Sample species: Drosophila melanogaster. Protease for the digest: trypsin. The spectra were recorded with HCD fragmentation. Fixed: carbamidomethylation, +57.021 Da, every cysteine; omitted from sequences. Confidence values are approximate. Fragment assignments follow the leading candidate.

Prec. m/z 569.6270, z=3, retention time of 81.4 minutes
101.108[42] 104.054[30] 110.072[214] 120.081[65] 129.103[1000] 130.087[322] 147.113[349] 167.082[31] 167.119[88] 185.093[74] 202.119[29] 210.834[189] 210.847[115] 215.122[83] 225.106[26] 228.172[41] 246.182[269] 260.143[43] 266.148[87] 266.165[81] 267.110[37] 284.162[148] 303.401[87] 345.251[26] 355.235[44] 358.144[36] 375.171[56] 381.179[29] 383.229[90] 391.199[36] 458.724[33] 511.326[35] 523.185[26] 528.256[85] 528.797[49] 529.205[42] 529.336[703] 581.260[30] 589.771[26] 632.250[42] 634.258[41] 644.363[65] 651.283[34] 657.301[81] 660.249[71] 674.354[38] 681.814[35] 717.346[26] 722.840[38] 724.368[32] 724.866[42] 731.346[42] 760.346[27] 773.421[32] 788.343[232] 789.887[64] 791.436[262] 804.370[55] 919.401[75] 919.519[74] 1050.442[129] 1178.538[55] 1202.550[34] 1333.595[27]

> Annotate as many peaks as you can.
y1 +K = 147.113, y2 +V = 246.182, y3 +V = 345.251, y5 +PS = 529.336, y6 +D = 644.363, y7 +F = 791.436, y8 +K = 919.519, y9^2 +H = 528.797, y12^2 +DFE = 724.368, y13^2 +M = 789.887, b2 +KM = 260.143, b3 +D = 375.171, b5 +FE = 651.283, b6 +H = 788.343, b7^2 +K = 458.724, b9 +FD = 1178.538, b9^2 = 589.771, b11^2 +PS = 681.814, b12^2 +V = 731.346, y1-18 = 129.103, y1-17 = 130.087, y2-18 = 228.172, y5-18 = 511.326, y7-18 = 773.421, b3-17 = 358.144, b5-17 = 634.258, b9-17^2 = 581.260, b12-17^2 = 722.840, a1 = 101.108, a6 = 760.346, internal PS-18 = 167.082, internal PS = 185.093, internal EH = 267.110, internal PSV = 284.162, internal PSVV = 383.229, internal KFD = 391.199, internal MDFE = 523.185, internal HKFD = 528.256, internal DFEH = 529.205, imm M = 104.054, imm H = 110.072, imm F = 120.081, y12^2 iso1 = 724.866

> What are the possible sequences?
1. KMDFEHKFDPSVVK	very high

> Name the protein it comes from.
Short/branched chain specific acyl-CoA dehydrogenase, mitochondrial (GH07925p, Q9VVU1), residues 62 to 75.